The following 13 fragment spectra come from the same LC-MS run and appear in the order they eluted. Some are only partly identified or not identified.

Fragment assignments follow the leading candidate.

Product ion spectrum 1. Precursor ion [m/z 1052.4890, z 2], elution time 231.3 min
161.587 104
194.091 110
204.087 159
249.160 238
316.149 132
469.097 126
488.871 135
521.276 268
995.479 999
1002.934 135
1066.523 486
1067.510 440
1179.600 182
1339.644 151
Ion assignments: 521.276 = y4+, 995.479 = y8+, 1066.523 = y9+ +A, 1179.600 = y10+ +I, 1339.644 = y11+ +C[+57.0215], 249.160 = a2+, 316.149 = int IN[+0.9840]S
Top hit: YIN[+0.9840]SGQTC[+57.0215]IAPDYVLC[+57.0215]TK (confidence 70%); YINSGQ[+0.9840]TC[+57.0215]IAPDYVLC[+57.0215]TK (confidence 15%)

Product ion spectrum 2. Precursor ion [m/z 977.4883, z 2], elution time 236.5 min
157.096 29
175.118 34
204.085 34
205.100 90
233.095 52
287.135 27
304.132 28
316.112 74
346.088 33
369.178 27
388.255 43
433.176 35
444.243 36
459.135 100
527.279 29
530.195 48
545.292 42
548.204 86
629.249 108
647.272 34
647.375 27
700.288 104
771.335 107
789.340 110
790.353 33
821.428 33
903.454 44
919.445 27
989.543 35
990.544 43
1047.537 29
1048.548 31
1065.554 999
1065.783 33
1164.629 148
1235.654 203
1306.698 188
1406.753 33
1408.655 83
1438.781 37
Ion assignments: 388.255 = y4+, 647.375 = y7+ +GTT, 821.428 = y9+ +SS, 1065.554 = y11+ +PF, 1164.629 = y12+ +V, 1235.654 = y13+ +A, 1306.698 = y14+ +A, 233.095 = b2+ +TM, 304.132 = b3+ +A, 433.176 = b4+ +E, 548.204 = b5+ +D, 647.272 = b6+ +V, 789.340 = b8+ +AA, 1047.537 = y11-H2O+, 1048.548 = y11-NH3+, 530.195 = b5-H2O+, 629.249 = b6-H2O+, 700.288 = b7-H2O+, 771.335 = b8-H2O+, 205.100 = a2+, 316.112 = int AED
Top hit: TMAEDVAAVPFSSGTTGLAK as its M+1 isotope (confidence 99%)

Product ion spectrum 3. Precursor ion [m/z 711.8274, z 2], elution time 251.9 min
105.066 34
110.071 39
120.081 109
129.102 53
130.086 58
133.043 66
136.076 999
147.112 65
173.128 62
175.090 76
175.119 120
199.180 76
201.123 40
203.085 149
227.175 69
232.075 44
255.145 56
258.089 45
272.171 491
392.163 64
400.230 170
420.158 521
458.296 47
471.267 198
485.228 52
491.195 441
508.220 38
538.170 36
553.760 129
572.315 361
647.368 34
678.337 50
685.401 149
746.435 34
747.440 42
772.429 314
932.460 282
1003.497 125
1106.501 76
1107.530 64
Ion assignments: 175.119 = y1+ +R, 272.171 = y2+ +P, 400.230 = y3+ +Q, 471.267 = y4+ +A, 572.315 = y5+ +T, 685.401 = y6+ +L, 772.429 = y7+ +S, 932.460 = y8+ +C[+57.0215], 1003.497 = y9+ +A, 420.158 = b3+ +C[+39.9949]LY, 491.195 = b4+ +A, 255.145 = y2-NH3+, 392.163 = a3+, 173.128 = int SL-CO, 201.123 = int SL, 232.075 = int AC[+57.0215], 508.220 = int LYAC[+57.0215], 133.043 = Imm-C(cam), 136.076 = Imm-Y
Top hit: C[+39.9949]LYAC[+57.0215]SLTAQPR (confidence 70%)

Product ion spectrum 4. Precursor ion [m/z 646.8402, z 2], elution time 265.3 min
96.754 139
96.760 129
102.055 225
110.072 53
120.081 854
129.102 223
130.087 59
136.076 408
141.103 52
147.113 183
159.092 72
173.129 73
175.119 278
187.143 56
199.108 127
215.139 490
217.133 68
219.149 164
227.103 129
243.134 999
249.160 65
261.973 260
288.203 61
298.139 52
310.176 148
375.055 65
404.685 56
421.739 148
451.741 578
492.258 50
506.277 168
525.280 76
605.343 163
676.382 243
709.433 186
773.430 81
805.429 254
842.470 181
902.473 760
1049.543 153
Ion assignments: 175.119 = y1+ +R, 288.203 = y2+ +L, 506.277 = y4+ +SM, 605.343 = y5+ +V, 676.382 = y6+ +A, 805.429 = y7+ +E, 902.473 = y8+ +P, 451.741 = y8++, 1049.543 = y9+ +F, 525.280 = y9++, 243.134 = b2+ +LE, 215.139 = a2+, 199.108 = int PE-CO, 227.103 = int PE, 298.139 = int PEA, 102.055 = Imm-E, 120.081 = Imm-F
Top hit: LEFPEAVSMLR as its M+1 isotope (confidence 99%)

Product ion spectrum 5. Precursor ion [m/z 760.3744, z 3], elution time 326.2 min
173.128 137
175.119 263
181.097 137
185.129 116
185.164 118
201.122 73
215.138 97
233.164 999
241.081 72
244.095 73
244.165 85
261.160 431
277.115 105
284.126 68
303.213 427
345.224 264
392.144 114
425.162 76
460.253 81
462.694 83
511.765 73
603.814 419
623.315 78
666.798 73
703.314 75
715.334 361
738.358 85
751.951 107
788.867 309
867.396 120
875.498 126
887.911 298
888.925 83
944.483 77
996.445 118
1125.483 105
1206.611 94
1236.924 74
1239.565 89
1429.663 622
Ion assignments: 175.119 = y1+ +R, 345.224 = y3+ +GL, 460.253 = y4+ +N[+0.9840], 623.315 = y5+ +Y, 867.396 = y7+ +ED, 996.445 = y8+ +E, 1125.483 = y9+ +E, 201.122 = b2+ +TV, 173.128 = a2+
Top hit: TVNEALNSVLIEEEDYN[+0.9840]GLR (confidence 90%)

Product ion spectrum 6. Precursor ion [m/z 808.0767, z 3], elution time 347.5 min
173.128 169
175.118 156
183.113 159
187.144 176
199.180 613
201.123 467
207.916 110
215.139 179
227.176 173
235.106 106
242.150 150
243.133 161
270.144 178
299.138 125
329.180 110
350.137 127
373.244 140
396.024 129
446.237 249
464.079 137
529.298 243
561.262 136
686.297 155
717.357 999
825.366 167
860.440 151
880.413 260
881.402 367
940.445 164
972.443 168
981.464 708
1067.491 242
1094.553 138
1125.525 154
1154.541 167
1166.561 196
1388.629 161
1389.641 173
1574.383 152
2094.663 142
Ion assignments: 175.118 = y1+ +R, 446.237 = y4+ +AEA, 561.262 = y5+ +D, 717.357 = y7+ +GV, 880.413 = y8+ +Y, 981.464 = y9+ +T, 1094.553 = y10+ +L, 201.123 = b2+ +VT, 529.298 = b5+ +SIQ, 183.113 = b2-H2O+, 270.144 = b3-H2O+, 173.128 = a2+, 187.144 = int LT-CO, 199.180 = int IL-CO, 215.139 = int LT, 227.176 = int IL, 242.150 = int IQ, 243.133 = int EI, 329.180 = int SIQ
Top hit: VTSIQPGDVSTEILTYGVDAEAR as its M+1 isotope (confidence 90%)

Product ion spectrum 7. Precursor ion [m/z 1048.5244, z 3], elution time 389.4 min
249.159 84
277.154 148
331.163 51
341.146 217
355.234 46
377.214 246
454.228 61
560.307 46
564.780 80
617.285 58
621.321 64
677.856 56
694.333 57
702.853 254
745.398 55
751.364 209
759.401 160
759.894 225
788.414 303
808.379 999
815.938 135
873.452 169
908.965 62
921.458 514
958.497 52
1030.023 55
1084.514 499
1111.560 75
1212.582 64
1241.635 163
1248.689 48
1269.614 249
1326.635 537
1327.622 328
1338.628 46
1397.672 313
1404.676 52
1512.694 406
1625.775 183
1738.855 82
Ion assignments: 377.214 = y3+ +TTR, 694.333 = y6+ +TTD, 751.364 = y7+ +G, 808.379 = y8+ +G, 921.458 = y9+ +L, 1084.514 = y10+ +Y, 1212.582 = y11+ +Q, 1269.614 = y12+ +G, 1326.635 = y13+ +G, 1397.672 = y14+ +A, 1512.694 = y15+ +D, 1625.775 = y16+ +L, 1738.855 = y17+ +L, 331.163 = b3+ +KSD, 560.307 = b5+ +TK, 788.414 = b7+ +LD, 564.780 = b10++ +PDQ, 1241.635 = b11+ +I, 621.321 = b11++, 1404.676 = b12+ +Y, 702.853 = b12++, 759.401 = b13++ +L, 815.938 = b14++ +L, 873.452 = b15++ +D, 908.965 = b16++ +A, 1030.023 = b19++ +GGQ, 1111.560 = b20++ +Y, 249.159 = int IY-CO, 277.154 = int IY, 341.146 = int PDQ, 454.228 = int PDQI
Top hit: KSDTKLDPDQIYLLDAGGQYLGGTTDTTR as its M+1 isotope (confidence 99%)

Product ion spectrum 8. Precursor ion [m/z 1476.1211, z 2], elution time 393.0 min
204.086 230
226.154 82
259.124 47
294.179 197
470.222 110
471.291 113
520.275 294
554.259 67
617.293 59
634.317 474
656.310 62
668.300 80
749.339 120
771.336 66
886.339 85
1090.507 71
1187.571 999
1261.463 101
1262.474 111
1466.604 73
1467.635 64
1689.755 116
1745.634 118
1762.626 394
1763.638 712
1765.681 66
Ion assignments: 294.179 = y2+ +FK, 520.275 = y4+ +PE, 634.317 = y5+ +N, 749.339 = y6+ +D, 1090.507 = y9+ +PMI, 1187.571 = y10+ +P, 226.154 = b2+ +KP, 470.222 = b4+ +ED, 656.310 = b5+ +W, 771.336 = b6+ +D, 1261.463 = b10+, 1762.626 = b14+, 617.293 = y5-NH3+, 1745.634 = b14-NH3+, 1466.604 = p-NH3++, 554.259 = int PPMID, 668.300 = int PPMIDN, 1262.474 = b10+ isotope, 1763.638 = b14+ isotope
Top hit: KPEDWDDEMDGEWEPPMIDNPEFK as its M+2 isotope (confidence 90%)

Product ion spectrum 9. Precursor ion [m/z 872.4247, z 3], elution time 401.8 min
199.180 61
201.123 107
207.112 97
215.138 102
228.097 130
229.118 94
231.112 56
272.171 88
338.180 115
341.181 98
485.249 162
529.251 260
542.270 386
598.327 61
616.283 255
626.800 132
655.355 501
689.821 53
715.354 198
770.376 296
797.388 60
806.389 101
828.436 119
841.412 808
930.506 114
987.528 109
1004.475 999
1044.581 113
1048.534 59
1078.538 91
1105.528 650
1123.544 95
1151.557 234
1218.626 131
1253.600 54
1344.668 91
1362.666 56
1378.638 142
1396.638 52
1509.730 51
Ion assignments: 338.180 = y2+ +YR, 485.249 = y3+ +F, 542.270 = y4+ +G, 770.376 = y6+ +DI, 1105.528 = y9+ +TYA, 1218.626 = y10+ +L, 1362.666 = y12+ +GS, 598.327 = b5+, 655.355 = b6+ +G, 841.412 = b8+ +GE, 1004.475 = b9+ +Y, 1151.557 = b10+ +F, 626.800 = b11++ +T, 1396.638 = b13+ +GS, 1509.730 = b14+ +L, 1344.668 = y12-H2O+, 1378.638 = b13-H2O+, 689.821 = b13-H2O++, 797.388 = b15-NH3++, 1123.544 = a10+, 201.123 = int SL, 215.138 = int LT, 229.118 = int DI
Top hit: RLEQAGGEYFTGSLTYADIGFYR as its M+1 isotope (confidence 99%)

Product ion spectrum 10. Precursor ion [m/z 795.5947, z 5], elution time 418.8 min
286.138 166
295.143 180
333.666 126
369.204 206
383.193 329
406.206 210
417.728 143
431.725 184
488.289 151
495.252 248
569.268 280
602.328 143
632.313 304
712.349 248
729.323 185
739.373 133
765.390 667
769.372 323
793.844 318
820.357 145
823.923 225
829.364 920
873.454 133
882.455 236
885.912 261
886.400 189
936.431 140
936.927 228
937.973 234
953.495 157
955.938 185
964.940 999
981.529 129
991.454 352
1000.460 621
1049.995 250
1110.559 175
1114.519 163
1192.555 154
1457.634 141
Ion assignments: 495.252 = y4+, 632.313 = y5+ +H, 769.372 = y6+ +H, 882.455 = y7+ +L, 953.495 = y8+ +A, 1457.634 = y12+, 729.323 = y12++, 793.844 = y13++ +E, 829.364 = y14++ +A, 885.912 = y15++ +I, 936.431 = y16++ +T, 964.940 = y17++ +G, 1000.460 = y18++ +A, 1049.995 = y19++ +V, 1114.519 = y20++ +E, 1192.555 = y22++ +GV, 406.206 = b3+ +YNK, 569.268 = b4+ +Y, 333.666 = b5++ +P, 765.390 = b6+ +V, 383.193 = b6++, 431.725 = b7++ +P, 823.923 = b15++, 873.454 = b16++ +V, 937.973 = b17++ +E, 820.357 = y14-H2O++, 955.938 = y17-H2O++, 991.454 = y18-H2O++, 286.138 = int VGE, 488.289 = int KYPV, 936.927 = y16++ isotope
Top hit: YNKYPVPVGESEILGVEVAGTIAEMDEEALHHSNFK as its M+1 isotope (confidence 99%)

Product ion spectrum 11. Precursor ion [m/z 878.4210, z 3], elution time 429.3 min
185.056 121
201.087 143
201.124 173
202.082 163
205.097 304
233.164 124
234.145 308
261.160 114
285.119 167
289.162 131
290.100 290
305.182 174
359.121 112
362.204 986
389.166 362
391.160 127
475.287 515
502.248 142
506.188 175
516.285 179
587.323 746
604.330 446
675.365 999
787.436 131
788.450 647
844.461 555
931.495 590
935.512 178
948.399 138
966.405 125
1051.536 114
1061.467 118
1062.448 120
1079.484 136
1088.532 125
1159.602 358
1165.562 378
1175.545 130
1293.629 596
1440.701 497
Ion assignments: 234.145 = y2+ +SK, 305.182 = y3+ +A, 362.204 = y4+ +G, 475.287 = y5+ +I, 604.330 = y6+ +E, 675.365 = y7+ +A, 788.450 = y8+ +L, 935.512 = y9+ +F, 1165.562 = y11+ +DD, 1293.629 = y13+ +GA, 1440.701 = y14+ +F, 202.082 = b2+ +SN, 966.405 = b8+, 1079.484 = b9+ +L, 185.056 = b2-NH3+, 285.119 = b3-H2O+, 1061.467 = b9-H2O+, 1062.448 = b9-NH3+, 1175.545 = b10-NH3+, 201.087 = int AE, 205.097 = int FG, 233.164 = int IF-CO, 261.160 = int IF, 359.121 = int GADD, 391.160 = int FGAD
Top hit: SNTFDLQC[+57.0215]LIFGADDFLAEIGASK as its M+1 isotope (confidence 99%)

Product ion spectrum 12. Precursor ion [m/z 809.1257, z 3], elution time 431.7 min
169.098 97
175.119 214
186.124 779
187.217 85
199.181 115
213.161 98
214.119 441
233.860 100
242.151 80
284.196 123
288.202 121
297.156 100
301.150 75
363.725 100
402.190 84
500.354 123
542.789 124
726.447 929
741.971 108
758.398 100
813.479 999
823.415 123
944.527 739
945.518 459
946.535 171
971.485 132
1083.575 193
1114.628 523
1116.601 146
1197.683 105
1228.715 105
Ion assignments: 175.119 = y1+ +R, 288.202 = y2+ +L, 500.354 = y4+ +VI, 726.447 = y6+ +PE, 363.725 = y6++, 813.479 = y7+ +S, 944.527 = y8+ +M, 1114.628 = y10+ +GL, 214.119 = b2+ +NV, 1083.575 = b10+, 946.535 = y17-NH3++, 297.156 = b3-H2O+, 186.124 = a2+, 213.161 = int VL, 242.151 = int QL, 284.196 = int LLG
Top hit: NVTAEQLDVLLLGLMSPEVILR as its M+2 isotope (confidence 90%)

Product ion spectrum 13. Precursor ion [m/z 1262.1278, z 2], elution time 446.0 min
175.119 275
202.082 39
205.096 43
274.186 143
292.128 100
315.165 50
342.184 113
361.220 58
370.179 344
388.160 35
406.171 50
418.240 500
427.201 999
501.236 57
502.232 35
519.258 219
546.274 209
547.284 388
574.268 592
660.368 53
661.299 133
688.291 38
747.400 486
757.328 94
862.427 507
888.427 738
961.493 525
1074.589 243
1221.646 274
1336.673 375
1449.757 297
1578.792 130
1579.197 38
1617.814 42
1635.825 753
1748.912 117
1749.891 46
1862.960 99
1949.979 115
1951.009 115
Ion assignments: 175.119 = y1+ +R, 274.186 = y2+ +V, 361.220 = y3+ +S, 418.240 = y4+ +G, 547.284 = y5+ +E, 660.368 = y6+ +I, 747.400 = y7+ +S, 862.427 = y8+ +D, 961.493 = y9+ +V, 1074.589 = y10+ +I, 1221.646 = y11+ +F, 1336.673 = y12+ +D, 1449.757 = y13+ +L, 1578.792 = y14+ +E, 1635.825 = y15+ +G, 1748.912 = y16+ +I, 1862.960 = y17+ +N, 1949.979 = y18+ +S, 370.179 = b3+ +C[+39.9949]LI, 427.201 = b4+ +G, 574.268 = b5+ +F, 661.299 = b6+ +S, 888.427 = b8+ +NI, 1617.814 = y15-H2O+, 757.328 = b7-H2O+, 342.184 = a3+, 546.274 = a5+, 202.082 = int SN, 205.096 = int GF, 292.128 = int GFS, 315.165 = int SNI, 406.171 = int GFSN
Top hit: C[+39.9949]LIGFSNIGELDFIVDSIEGSVR (confidence 70%)

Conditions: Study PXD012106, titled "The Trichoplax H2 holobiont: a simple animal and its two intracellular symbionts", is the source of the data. Species of origin: Trichoplax sp. H2. Sample details: material: whole animals. Protein cleavage by trypsin. Spectra were recorded on Q Exactive using HCD fragmentation.